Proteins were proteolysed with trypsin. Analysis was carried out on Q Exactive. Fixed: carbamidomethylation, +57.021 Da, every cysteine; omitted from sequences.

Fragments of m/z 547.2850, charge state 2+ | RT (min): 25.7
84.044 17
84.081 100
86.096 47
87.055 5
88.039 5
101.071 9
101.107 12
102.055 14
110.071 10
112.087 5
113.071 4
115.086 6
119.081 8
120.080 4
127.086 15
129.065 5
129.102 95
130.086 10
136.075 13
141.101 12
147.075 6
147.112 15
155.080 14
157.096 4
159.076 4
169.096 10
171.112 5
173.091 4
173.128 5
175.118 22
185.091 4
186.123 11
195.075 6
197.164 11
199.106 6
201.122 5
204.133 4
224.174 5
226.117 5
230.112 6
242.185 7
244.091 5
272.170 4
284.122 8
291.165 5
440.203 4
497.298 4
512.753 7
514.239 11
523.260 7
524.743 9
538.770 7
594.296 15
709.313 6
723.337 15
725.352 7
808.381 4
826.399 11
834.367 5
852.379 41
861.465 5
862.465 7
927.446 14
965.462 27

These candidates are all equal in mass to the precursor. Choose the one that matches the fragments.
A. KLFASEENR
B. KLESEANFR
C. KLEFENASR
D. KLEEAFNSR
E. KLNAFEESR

Option D: KLEEAFNSR. A count of matched b and y ions gives 4 for A, 5 for B, 5 for C, 7 for D and 4 for E.

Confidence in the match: 99%
Peak identities:
175.118: y_1
523.260: y_4
594.296: y_5
723.337: y_6
852.379: y_7
965.462: y_8
242.185: b_2
834.367: y_7-18
224.174: b_2-18
101.107: a_1
538.770: prec-17(2+)
84.044: Imm-E-18
84.081: Imm-K-17
86.096: Imm-L/I
87.055: Imm-N
102.055: Imm-E
112.087: Imm-R-17
120.080: Imm-F